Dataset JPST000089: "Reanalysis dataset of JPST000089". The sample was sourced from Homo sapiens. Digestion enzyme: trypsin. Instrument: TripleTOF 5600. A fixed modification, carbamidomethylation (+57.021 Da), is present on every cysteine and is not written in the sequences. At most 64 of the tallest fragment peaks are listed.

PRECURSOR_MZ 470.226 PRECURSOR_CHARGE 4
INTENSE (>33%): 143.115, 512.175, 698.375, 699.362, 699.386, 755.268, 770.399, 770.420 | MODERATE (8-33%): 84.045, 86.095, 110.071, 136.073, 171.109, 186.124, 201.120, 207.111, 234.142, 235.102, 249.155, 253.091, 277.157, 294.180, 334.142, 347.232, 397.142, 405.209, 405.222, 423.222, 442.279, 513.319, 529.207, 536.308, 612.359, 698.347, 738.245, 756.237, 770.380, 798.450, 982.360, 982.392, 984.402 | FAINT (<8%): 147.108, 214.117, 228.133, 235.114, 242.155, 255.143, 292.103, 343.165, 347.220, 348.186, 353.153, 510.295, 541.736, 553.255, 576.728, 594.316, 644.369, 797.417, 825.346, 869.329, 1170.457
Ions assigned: 234.142 y2+ +SK; 347.232 y3+ +I; 510.295 y4+ +Y; 698.375 y6+ +ST; 253.091 b2+ +HD; 397.142 b4+ +SG; 512.175 b5+ +D; 755.268 b7+ +QD; 982.392 b9+ +IN; 594.316 y5-NH3+; 738.245 b7-NH3+; 343.165 int. DIN; 84.045 Q-NH3 immonium; 86.095 L/I immonium; 110.071 H immonium
Candidate: HDSGDQDINVVSTYISK (0.99)
PTMs: none | Monoisotopic mass: 1876.8803 Da | Explained intensity: 28% | Cleavages seen: 9 of 16 | Protein match: 5'-nucleotidase (NT5E, P21589) | Protein positions: 518-534 | Protein's organism: Homo sapiens | Observed mass: 1876.875 Da